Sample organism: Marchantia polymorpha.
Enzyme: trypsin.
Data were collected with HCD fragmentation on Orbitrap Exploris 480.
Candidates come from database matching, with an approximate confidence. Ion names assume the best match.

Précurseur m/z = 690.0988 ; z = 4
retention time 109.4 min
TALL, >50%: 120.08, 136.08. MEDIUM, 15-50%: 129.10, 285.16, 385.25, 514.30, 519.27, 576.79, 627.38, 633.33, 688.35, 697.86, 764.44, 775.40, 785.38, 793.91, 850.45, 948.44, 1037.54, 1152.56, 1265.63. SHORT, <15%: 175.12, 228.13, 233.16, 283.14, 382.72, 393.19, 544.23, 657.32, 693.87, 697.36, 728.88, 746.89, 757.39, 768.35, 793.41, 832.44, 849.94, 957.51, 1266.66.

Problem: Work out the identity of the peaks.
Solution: y1 175.12; y3 385.25; y4 514.30; y5 627.38; y6 764.44; y6 2+ 382.72; y9 1037.54; y9 2+ 519.27; y10 1152.56; y10 2+ 576.79; y11 2+ 633.33; y12 2+ 697.36; y13 2+ 746.89; y14 2+ 775.40; b5 544.23; b6 657.32; b7 785.38; b7 2+ 393.19; b8 948.44; y12-H2O 2+ 688.35; b7-NH3 768.35; a7 757.39; internal VQ 228.13; internal GVQ 285.16; imm(F) 120.08; imm(Y) 136.08

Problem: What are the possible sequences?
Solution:
1. DNKGELQYFIGVQLDGSEHIEPIR (0.99)